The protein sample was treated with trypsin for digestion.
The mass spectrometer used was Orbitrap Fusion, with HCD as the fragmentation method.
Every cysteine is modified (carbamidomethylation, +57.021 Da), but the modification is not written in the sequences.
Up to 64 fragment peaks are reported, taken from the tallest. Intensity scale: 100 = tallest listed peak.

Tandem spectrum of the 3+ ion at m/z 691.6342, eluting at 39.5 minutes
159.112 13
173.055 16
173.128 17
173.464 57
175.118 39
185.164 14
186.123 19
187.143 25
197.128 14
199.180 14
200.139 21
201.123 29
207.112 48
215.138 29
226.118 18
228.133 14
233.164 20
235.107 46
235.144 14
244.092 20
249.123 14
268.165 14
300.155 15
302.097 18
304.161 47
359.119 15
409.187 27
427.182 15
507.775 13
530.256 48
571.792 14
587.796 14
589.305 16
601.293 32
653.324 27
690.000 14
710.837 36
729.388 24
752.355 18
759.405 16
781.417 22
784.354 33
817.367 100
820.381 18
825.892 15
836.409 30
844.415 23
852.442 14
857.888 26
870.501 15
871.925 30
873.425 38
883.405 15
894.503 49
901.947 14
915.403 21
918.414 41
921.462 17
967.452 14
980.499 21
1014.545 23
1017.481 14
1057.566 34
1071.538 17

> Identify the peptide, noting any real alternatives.
* GDADFM(ox)DYANIDKAPEER [very strong]

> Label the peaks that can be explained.
* 173.055 = b2
* 175.118 = y1
* 244.092 = b3
* 302.097 = int(DAD)
* 304.161 = y2
* 359.119 = b4
* 427.182 = int(APEE)
* 530.256 = y4
* 571.792 = y10²⁺
* 601.293 = y5
* 653.324 = y11²⁺
* 710.837 = y12²⁺
* 729.388 = y6
* 752.355 = y13-CH4SO²⁺
* 784.354 = y13²⁺
* 825.892 = y14-CH4SO²⁺
* 844.415 = y7
* 857.888 = y14²⁺
* 883.405 = y15-CH4SO²⁺
* 915.403 = y15²⁺
* 1071.538 = y9
Another precursor seems to contribute: KENQLPAIYVTPEATDER [z=3] - b7 781.417, y7 817.367, b8 894.503, y8 918.414, y9 1017.481, b9 1057.566